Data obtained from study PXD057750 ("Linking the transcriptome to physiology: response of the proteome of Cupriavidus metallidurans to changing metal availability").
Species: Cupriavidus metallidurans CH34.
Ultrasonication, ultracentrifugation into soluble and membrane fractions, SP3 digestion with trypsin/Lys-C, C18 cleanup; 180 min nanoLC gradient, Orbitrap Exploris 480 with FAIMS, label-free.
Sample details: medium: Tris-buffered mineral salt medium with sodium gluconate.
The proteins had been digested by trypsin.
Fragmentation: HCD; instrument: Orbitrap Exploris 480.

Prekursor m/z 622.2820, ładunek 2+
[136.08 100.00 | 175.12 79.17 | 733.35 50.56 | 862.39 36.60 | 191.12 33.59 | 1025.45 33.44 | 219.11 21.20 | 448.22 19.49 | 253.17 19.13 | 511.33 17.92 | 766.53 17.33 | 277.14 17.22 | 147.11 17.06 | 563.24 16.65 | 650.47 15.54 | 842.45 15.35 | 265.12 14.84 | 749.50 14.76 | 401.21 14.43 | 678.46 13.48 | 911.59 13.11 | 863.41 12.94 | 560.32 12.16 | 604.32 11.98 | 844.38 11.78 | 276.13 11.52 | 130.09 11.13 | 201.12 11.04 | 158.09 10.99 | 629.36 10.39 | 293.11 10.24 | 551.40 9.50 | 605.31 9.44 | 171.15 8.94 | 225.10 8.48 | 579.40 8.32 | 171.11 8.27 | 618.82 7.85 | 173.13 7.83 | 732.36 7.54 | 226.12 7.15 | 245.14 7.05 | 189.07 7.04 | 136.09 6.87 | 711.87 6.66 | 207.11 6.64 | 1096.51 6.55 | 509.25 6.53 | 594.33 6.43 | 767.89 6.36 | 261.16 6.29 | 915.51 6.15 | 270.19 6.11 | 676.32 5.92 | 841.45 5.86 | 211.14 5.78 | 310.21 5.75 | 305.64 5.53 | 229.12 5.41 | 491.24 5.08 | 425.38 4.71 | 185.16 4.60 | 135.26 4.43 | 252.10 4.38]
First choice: FAYEGLN[Deamidated]SADR [almost certain]
PTMs: deamidation on N7
Molecular formula: C54H78N14O20
Precursor mass error: -1.8 ppm
Backbone bonds with an ion: 8 of 10
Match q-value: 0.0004
Residues the ladder does not order: S8-D10
Interpreted peaks:
mz,ion
136.08,imm. Y
158.09,y1-NH3
171.11,internal-GL
175.12,y1
191.12,a2
219.11,b2
265.12,internal-YE-CO
293.11,internal-YE
448.22,y4
563.24,y5
676.32,y6
733.35,y7
844.38,y8-H2O
862.39,y8
1025.45,y9
1096.51,y10